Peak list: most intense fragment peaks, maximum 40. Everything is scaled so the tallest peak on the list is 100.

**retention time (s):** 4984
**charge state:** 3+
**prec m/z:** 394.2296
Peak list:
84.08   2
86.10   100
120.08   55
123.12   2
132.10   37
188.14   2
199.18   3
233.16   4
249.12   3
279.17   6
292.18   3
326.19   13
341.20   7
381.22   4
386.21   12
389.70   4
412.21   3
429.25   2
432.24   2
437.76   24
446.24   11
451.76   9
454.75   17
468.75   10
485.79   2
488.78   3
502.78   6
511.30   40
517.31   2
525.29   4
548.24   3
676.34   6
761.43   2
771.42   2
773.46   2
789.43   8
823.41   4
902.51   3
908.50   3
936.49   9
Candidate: FERDKLIFL (prob. 99%)
Modified residues: none | Molecular formula: C57H89N13O14 | Calculated mass: 1179.6652 Da | Mass error: +1.5 ppm | Cleavages seen: 6 of 8 | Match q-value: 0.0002 | Protein: Dynein axonemal heavy chain 17 (DNAH17, Q9UFH2) | Organism: Homo sapiens | Observed mass: 1179.667 Da
Explained peaks: 86.10 (L/I immonium) | 120.08 (F immonium) | 132.10 (y1) | 386.21 (b6-H2O^2) | 451.76 (b7^2) | 789.43 (b6) | 279.17 (y2) | 676.34 (b5) | 525.29 (b8^2) | 902.51 (b7) | 548.24 (b4) | 249.12 (a2) | 517.31 (y8^2) | 771.42 (b6-H2O) | 84.08 (K-NH3 immonium) | 761.43 (a6)

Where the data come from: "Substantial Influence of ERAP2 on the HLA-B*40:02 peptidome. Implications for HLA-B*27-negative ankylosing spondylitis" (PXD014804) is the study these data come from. The sample was taken from Homo sapiens. The sample: strain: HMy2.C1R transfected with HLA-B*40:02; material: B lymphoblastoid cells; extract: HLA class I-bound peptides (W6/32 immunoaffinity, acid elution). Sample preparation did not include digestion with a protease. Which instrument and fragmentation? Q Exactive and HCD.